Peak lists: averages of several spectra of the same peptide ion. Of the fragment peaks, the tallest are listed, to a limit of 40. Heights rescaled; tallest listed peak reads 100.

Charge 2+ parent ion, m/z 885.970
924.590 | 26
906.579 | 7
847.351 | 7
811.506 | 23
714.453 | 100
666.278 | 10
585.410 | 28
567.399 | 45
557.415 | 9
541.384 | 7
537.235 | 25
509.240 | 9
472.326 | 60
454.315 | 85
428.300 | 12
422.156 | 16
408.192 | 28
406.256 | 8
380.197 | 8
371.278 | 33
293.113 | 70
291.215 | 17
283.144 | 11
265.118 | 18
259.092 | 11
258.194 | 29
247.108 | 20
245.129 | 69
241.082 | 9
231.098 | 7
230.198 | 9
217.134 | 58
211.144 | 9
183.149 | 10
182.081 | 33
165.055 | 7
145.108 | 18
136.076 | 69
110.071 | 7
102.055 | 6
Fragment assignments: y1 +Y (182.081); y6 (847.351); b1 +[+144.1021]-I (258.194); b2 +I (371.278); b3 +T (472.326); b4 +I (585.410); b5 +E (714.453); b6 +P (811.506); b7 +L (924.590); y2-H2O (293.113); y3-H2O (422.156); b3-H2O (454.315); b4-H2O (567.399); b7-H2O (906.579); a1 (230.198); a4 (557.415); int(PL-CO) (183.149); int(PL) (211.144); int(PF-CO) (217.134); int(EE-CO) (231.098); int(EE-H2O) (241.082); int(PF) (245.129); int(EE) (259.092); int(PFY) (408.192); int(PFYE) (537.235); int(PFYEE) (666.278); immonium E (102.055); immonium Y (136.076); cleaved tag (145.108)
Ranking:
- [+144.1021]-IITIEPLPFYEEY | 0.99
Modifications: an iTRAQ 4-plex tag on the N-terminus | Matched intensity: 88%

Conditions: Source species: Plasmodium falciparum. Method used for fragmentation: HCD.